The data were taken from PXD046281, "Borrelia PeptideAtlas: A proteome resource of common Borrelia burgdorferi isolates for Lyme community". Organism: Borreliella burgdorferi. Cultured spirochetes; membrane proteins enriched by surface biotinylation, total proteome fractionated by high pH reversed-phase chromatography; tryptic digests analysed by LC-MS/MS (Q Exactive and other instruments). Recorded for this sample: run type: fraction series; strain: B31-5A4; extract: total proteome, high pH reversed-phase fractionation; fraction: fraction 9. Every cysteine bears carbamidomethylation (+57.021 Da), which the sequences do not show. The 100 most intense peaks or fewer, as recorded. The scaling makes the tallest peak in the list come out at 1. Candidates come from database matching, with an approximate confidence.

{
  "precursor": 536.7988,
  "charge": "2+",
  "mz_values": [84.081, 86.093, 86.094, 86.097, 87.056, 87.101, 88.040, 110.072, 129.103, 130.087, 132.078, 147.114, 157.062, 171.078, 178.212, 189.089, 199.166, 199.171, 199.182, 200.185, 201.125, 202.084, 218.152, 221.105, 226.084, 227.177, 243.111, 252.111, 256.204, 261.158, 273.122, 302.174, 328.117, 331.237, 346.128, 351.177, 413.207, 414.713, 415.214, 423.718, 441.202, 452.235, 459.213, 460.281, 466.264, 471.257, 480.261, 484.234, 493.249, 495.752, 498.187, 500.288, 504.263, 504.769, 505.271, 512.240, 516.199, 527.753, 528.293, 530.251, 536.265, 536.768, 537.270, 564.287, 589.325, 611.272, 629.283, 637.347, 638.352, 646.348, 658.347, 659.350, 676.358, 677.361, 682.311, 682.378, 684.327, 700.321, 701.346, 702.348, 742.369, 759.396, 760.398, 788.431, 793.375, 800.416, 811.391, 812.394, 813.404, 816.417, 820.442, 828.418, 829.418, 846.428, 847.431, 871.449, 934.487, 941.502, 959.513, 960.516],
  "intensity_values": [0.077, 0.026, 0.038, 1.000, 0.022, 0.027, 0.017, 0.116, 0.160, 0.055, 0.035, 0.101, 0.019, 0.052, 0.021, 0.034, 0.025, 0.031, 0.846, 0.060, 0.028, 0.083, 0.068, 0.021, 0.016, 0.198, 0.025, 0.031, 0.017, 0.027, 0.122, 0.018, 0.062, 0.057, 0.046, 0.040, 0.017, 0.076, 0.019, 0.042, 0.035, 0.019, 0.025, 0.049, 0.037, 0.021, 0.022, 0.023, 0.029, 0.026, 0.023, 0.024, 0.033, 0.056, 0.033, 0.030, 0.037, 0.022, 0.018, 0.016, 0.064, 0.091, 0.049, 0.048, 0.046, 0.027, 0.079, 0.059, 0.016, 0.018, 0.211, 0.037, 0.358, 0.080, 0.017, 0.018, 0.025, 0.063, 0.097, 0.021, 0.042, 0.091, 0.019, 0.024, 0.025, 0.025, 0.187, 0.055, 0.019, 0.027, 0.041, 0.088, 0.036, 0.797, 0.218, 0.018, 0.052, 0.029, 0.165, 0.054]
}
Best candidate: LLN(deam)NIKDNK [60%]; LLNN(deam)IKDNK [25%]
Fragment matches for the leading candidate:
| m/z | ion |
|---|---|
| 147.114 | y1+ |
| 261.158 | y2+ |
| 504.263 | y4+ |
| 846.428 | y7+ |
| 423.718 | y7++ |
| 959.513 | y8+ |
| 480.261 | y8++ |
| 227.177 | b2+ |
| 129.103 | y1-H2O+ |
| 130.087 | y1-NH3+ |
| 828.418 | y7-H2O+ |
| 414.713 | y7-H2O++ |
| 941.502 | y8-H2O+ |
| 471.257 | y8-H2O++ |
| 199.182 | a2+ |
| 528.293 | prec-NH3++ |
| 84.081 | K-NH3 immonium |
| 86.097 | L/I immonium |
| 87.056 | N immonium |
| 88.040 | D immonium |
| 87.101 | L/I immonium iso1 |
| 200.185 | a2+ iso1 |
| 415.214 | y7-H2O++ iso1 |
| 829.418 | y7-H2O+ iso1 |
| 847.431 | y7+ iso1 |
| 960.516 | y8+ iso1 |